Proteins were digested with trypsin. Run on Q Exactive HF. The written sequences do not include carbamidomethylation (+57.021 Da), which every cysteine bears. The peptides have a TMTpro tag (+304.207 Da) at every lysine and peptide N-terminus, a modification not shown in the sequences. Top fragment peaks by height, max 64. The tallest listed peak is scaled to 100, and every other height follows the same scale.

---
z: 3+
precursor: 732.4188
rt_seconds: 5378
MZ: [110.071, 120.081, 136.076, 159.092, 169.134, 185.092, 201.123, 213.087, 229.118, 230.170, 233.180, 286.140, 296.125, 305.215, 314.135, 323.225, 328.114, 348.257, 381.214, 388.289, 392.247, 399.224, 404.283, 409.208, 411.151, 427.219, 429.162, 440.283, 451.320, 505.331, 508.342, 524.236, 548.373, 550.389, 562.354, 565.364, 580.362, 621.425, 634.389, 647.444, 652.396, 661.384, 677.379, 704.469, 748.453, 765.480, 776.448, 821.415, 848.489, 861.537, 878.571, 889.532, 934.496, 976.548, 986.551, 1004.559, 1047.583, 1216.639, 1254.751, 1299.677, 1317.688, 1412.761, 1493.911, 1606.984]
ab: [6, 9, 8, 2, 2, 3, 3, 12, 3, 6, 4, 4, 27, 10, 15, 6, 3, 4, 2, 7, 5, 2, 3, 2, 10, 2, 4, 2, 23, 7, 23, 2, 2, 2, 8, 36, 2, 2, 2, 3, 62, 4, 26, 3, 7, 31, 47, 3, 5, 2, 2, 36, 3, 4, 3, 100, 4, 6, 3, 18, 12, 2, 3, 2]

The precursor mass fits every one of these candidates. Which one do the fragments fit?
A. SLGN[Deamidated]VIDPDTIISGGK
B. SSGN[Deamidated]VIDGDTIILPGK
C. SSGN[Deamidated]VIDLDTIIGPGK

A, namely SLGN[Deamidated]VIDPDTIISGGK.

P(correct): 0.99
Explained peaks: 451.320 is y1, 508.342 is y2, 565.364 is y3, 652.396 is y4, 765.480 is y5, 878.571 is y6, 392.247 is b1, 505.331 is b2, 562.354 is b3, 677.379 is b4, 776.448 is b5, 889.532 is b6, 1004.559 is b7, 1216.639 is b9, 1317.688 is b10, 634.389 is y4-H2O, 748.453 is y5-NH3, 861.537 is y6-NH3, 986.551 is b7-H2O, 1299.677 is b10-H2O, 1412.761 is b11-H2O, 185.092 is int DP-CO, 201.123 is int IS, 213.087 is int DP, 229.118 is int ID, 286.140 is int LGN[Deamidated], 296.125 is int PDT-H2O, 314.135 is int PDT, 328.114 is int DPD, 427.219 is int PDTI, 429.162 is int DPDT, 305.215 is cleaved tag